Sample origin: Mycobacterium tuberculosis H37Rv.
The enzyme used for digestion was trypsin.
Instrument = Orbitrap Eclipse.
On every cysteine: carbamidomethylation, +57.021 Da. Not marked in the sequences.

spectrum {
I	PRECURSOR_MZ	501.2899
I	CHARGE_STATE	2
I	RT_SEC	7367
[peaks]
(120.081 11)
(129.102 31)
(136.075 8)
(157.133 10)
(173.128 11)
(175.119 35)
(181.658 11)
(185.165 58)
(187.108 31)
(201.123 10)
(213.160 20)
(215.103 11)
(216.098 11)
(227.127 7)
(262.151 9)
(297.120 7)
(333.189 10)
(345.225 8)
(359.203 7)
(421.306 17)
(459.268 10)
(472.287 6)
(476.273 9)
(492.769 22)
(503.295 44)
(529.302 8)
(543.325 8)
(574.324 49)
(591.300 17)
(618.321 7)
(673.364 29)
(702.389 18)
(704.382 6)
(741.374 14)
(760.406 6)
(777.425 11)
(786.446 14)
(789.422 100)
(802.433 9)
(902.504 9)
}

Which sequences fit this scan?
VLSQAGIASR
Match probability: 99%

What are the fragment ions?
y8 at 789.422 | a2 at 185.165 | y5 at 503.295 | y1 at 175.119 | b2 at 213.160 | y7 at 702.389 | internal-SQ at 216.098 | internal-LS-CO at 173.128 | internal-LS at 201.123 | y3 at 333.189 | y9 at 902.504 | y2 at 262.151

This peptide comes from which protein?
Uncharacterized RNA pseudouridine synthase Rv1711 (Rv1711, P9WHQ1), residues 19 to 28.

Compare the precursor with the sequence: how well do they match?
The mass error is -1.3 ppm, as the calculated m/z is 501.2905.